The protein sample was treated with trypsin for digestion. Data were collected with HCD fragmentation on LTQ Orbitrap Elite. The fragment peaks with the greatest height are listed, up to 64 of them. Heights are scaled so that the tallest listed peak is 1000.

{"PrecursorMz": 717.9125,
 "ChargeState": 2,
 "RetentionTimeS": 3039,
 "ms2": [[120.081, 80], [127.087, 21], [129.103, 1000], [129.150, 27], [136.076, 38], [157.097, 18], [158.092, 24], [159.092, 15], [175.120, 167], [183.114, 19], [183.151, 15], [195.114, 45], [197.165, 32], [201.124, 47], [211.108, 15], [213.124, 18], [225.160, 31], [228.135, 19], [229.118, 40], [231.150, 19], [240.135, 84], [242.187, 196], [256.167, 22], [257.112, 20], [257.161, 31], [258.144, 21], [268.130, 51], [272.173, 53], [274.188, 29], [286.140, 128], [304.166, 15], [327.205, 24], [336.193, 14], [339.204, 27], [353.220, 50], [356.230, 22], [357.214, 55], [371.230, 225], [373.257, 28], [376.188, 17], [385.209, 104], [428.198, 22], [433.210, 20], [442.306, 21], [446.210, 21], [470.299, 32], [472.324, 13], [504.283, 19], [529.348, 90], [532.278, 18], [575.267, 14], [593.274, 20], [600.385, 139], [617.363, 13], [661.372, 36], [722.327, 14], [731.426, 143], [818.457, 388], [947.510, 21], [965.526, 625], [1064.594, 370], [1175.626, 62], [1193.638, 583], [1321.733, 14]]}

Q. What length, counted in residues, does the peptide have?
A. 13 amino acid residues.

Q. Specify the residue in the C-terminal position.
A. R, arginine.

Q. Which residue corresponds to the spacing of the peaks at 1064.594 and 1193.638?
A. A gap of 129.044 fits glutamate (E), residue mass 129.043.

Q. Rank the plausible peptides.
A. LKEVFSMAGVVVR (99%)

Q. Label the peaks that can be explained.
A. 120.081 is imm. F, 129.103 is internal GV-CO, 157.097 is internal GV, 158.092 is y1-NH3, 175.120 is y1, 201.124 is internal EV-CO, 211.108 is internal EV-H2O, 225.160 is b2-NH3, 228.135 is internal AGV, 229.118 is internal EV, 240.135 is internal KE-H2O, 242.187 is b2, 256.167 is internal GVV, 257.161 is y2-NH3, 258.144 is internal KE, 274.188 is y2, 327.205 is internal AGVV, 339.204 is internal KEV-H2O, 353.220 is b3-H2O, 356.230 is y3-NH3, 357.214 is internal KEV, 371.230 is b3, 373.257 is y3, 376.188 is internal EVF, 442.306 is a4, 470.299 is b4, 472.324 is y4, 504.283 is internal KEVF, 529.348 is y5, 600.385 is y6, 617.363 is b5, 661.372 is y12^2, 731.426 is y7, 818.457 is y8, 947.510 is y9-H2O, 965.526 is y9, 1064.594 is y10, 1175.626 is y11-H2O, 1193.638 is y11, 1321.733 is y12

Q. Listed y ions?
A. y1, y2, y3, y4, y5, y6, y7, y8, y9, y10, y11 and y12.

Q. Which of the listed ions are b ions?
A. b2, b3, b4 and b5.